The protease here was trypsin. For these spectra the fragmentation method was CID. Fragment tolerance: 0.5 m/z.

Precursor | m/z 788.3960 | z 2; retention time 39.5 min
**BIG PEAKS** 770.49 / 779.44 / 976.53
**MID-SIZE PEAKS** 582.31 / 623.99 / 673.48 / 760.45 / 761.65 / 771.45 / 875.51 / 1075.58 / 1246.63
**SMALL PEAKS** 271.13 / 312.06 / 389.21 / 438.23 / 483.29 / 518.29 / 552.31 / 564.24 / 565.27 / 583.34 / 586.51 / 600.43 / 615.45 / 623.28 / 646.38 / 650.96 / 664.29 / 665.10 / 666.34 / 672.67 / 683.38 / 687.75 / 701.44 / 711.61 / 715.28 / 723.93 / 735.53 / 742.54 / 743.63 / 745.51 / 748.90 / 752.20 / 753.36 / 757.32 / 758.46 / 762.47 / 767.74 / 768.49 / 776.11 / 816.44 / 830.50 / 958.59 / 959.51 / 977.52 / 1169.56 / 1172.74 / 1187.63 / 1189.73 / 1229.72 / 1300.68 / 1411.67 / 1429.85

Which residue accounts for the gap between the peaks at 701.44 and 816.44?
Delta = 115.00; match: aspartate (D) (residue mass 115.03).

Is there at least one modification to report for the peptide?
No reportable modification.

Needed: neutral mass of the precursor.
M = (m/z − 1.00728) × 2 = 1574.777 Da.

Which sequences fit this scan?
ETVGNVTDNKELEK, 0.99

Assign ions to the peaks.
y3 +LEK: 389.21
y4 +E: 518.29
y5 +K: 646.38
y6 +N: 760.45
y7 +D: 875.51
y7 2+: 438.23
y8 +T: 976.53
y9 +V: 1075.58
y10 +N: 1189.73
y11 +G: 1246.63
y11 2+: 623.99
y12 2+ +V: 673.48
y13 2+ +T: 723.93
b6: 600.43
b7 +T: 701.44
b8 +D: 816.44
b11 +NKE: 1187.63
b12 +L: 1300.68
y6-H2O: 742.54
y8-H2O: 958.59
y11-NH3: 1229.72
b5-H2O: 483.29
b6-H2O: 582.31
b7-H2O: 683.38
b11-H2O: 1169.56
b13-H2O: 1411.67
prec-H2O 2+: 779.44
y8 M+1: 977.52